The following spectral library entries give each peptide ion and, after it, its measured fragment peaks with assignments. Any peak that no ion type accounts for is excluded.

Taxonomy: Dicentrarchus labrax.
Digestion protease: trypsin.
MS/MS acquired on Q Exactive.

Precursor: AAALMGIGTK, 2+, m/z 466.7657
(74.061,0.056) (immonium T),
(84.081,0.093) (immonium K-NH3),
(86.097,0.738) (immonium L/I),
(104.053,0.085) (immonium M),
(115.087,0.932) (a2),
(129.102,0.192) (y1-H2O),
(130.087,0.054) (y1-NH3),
(143.082,1.000) (b2),
(143.118,0.051) (internal GI-CO),
(147.113,0.154) (y1),
(157.134,0.342) (internal AL-CO),
(171.113,0.037) (internal GI),
(185.129,0.126) (internal AL),
(214.119,0.539) (b3),
(248.160,0.085) (y2),
(256.166,0.050) (internal AAL),
(299.208,0.103) (a4),
(302.153,0.053) (internal LMG),
(305.182,0.334) (y3),
(327.203,0.068) (b4),
(329.182,0.039) (internal GIGT),
(373.191,0.056) (internal ALMG),
(418.266,0.078) (y4),
(475.288,0.440) (y5),
(588.316,0.058) (y6-H2O),
(606.328,0.538) (y6),
(719.412,0.186) (y7),
(790.449,0.187) (y8)
Match confidence: 99%

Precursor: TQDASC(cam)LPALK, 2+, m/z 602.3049
(84.045,0.143) (immonium Q-NH3),
(84.081,0.252) (immonium K-NH3),
(86.097,1.000) (immonium L/I),
(101.072,0.181) (immonium Q),
(129.102,0.438) (y1-H2O),
(130.086,0.182) (y1-NH3),
(147.113,0.255) (y1),
(230.114,0.224) (b2),
(260.198,0.112) (y2),
(282.182,0.122) (internal LPA),
(345.141,0.082) (b3),
(428.287,0.442) (y4),
(974.490,0.221) (y9)
Match confidence: 99%

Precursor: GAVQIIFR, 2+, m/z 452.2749
(72.082,1.000) (immonium V),
(84.045,0.053) (immonium Q-NH3),
(86.097,0.512) (immonium L/I),
(101.071,0.173) (a2),
(120.081,0.089) (immonium F),
(129.066,0.097) (b2),
(143.118,0.049) (internal AV-CO),
(171.113,0.031) (internal AV),
(175.119,0.193) (y1),
(214.155,0.033) (internal QI-CO),
(228.134,0.275) (b3),
(242.150,0.048) (internal QI),
(305.161,0.075) (y2-NH3),
(322.187,0.143) (y2),
(435.271,0.260) (y3),
(548.355,0.378) (y4),
(659.388,0.097) (y5-NH3),
(676.414,0.203) (y5),
(775.481,0.032) (y6)
Match confidence: 99%

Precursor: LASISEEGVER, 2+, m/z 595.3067
(86.097,1.000) (immonium L/I),
(157.134,0.411) (a2),
(159.076,0.065) (internal AS),
(173.129,0.396) (internal SI-CO),
(175.119,0.186) (y1),
(185.129,0.495) (b2),
(201.124,0.111) (internal SI),
(254.150,0.349) (b3-H2O),
(272.161,0.266) (b3),
(286.140,0.073) (internal EGV),
(460.252,0.257) (y4),
(494.241,0.064) (y9-H2O^2+),
(589.294,0.223) (y5),
(718.337,0.188) (y6),
(805.369,0.861) (y7),
(918.453,0.152) (y8),
(1005.485,0.360) (y9),
(1076.518,0.065) (y10)
Match confidence: 99%

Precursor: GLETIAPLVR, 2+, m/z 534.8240
(84.045,0.073) (immonium E-H2O),
(86.097,1.000) (immonium L/I),
(102.055,0.145) (immonium E),
(143.118,0.657) (a2),
(171.113,0.358) (b2),
(175.119,0.165) (y1),
(300.155,0.056) (b3),
(383.192,0.116) (b4-H2O),
(401.202,0.057) (b4),
(467.297,0.057) (y4-NH3),
(484.324,0.439) (y4),
(555.361,0.661) (y5),
(668.444,0.225) (y6),
(769.492,0.234) (y7),
(898.533,0.072) (y8)
Match confidence: 99%